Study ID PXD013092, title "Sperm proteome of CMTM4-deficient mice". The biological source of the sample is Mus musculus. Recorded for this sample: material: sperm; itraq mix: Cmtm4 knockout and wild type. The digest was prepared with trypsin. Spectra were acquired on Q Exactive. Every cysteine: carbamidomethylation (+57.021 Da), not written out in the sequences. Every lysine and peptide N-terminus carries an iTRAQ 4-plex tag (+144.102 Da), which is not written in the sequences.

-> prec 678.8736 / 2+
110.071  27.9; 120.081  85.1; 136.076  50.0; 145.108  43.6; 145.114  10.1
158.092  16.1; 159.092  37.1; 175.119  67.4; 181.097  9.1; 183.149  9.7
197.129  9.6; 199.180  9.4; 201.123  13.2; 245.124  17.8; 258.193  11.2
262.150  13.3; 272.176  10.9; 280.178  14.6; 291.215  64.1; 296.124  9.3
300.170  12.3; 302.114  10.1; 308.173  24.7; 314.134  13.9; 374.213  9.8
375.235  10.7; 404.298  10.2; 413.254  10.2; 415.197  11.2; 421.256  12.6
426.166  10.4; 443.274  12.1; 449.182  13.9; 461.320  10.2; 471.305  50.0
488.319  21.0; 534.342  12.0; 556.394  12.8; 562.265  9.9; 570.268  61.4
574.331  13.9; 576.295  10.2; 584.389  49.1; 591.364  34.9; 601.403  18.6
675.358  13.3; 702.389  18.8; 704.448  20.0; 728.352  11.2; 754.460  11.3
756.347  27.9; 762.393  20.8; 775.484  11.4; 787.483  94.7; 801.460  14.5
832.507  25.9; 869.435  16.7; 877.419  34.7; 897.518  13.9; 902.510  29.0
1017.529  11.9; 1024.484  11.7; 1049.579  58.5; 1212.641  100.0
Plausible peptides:
1. YFDWILISR (99%)
Modifications: only the fixed ones | Backbone bonds with an ion: 8 of 8 | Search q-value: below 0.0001 | Protein match: Phosphatidylinositol-3-phosphatase SAC1 (Sacm1l, Q9EP69) | Taxon: Mus musculus | Precursor neutral mass: 1355.733 Da | Order taken from the database: none
Peak identities: F immonium = 120.081, Y immonium = 136.076, cleaved tag = 145.108, y1-NH3 = 158.092, W immonium = 159.092, y1 = 175.119, int(IS) = 201.123, y2-NH3 = 245.124, y2 = 262.150, int(WI-CO) = 272.176, a1 = 280.178, int(WI) = 300.170, int(DW) = 302.114, b1 = 308.173, y3 = 375.235, int(WIL) = 413.254, int(DWI) = 415.197, int(FDW) = 449.182, y4 = 488.319, int(FDWI) = 562.265, b3 = 570.268, y5 = 601.403, a4 = 728.352, b4 = 756.347, y6 = 787.483, b5 = 869.435, y7 = 902.510, y8 = 1049.579